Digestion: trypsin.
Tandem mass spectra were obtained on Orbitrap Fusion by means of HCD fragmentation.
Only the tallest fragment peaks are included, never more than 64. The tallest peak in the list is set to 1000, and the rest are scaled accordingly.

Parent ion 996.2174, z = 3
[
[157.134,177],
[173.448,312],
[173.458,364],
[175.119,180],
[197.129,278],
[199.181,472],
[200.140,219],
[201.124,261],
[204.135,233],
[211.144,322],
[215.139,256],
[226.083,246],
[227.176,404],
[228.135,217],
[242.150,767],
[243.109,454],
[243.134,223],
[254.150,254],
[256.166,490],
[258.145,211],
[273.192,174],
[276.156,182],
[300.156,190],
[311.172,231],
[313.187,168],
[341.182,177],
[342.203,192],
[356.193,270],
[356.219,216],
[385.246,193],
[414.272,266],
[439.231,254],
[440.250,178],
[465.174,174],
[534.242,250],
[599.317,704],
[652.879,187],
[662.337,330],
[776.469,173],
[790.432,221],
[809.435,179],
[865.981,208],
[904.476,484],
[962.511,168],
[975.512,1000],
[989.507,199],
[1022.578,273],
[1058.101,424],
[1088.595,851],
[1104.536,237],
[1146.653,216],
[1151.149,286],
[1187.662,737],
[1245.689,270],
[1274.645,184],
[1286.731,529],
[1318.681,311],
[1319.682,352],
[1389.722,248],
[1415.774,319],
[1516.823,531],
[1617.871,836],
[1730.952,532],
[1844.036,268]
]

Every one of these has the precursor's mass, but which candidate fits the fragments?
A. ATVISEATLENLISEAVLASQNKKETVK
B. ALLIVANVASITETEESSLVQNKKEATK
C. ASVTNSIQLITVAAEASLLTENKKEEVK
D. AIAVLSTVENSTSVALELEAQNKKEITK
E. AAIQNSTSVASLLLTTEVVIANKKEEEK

E

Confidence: firm
Labelled peaks: internal-LT-H2O 197.129, internal-LL-CO 199.181, internal-SL 201.124, internal-LT 215.139, internal-LL 227.176, internal-IQ 242.150, internal-QN 243.109, b3 256.166, y2-H2O 258.145, y2 276.156, internal-AIQ 313.187, internal-IQN 356.193, internal-ASLL 385.246, y4 534.242, y5 662.337, y6 790.432, y14++ 809.435, y15++ 865.981, y7 904.476, y8 975.512, y18++ 1022.578, y19++ 1058.101, y9 1088.595, y21++ 1151.149, y10 1187.662, y11 1286.731, y12 1415.774, y13 1516.823, y14 1617.871, y15 1730.952, y16 1844.036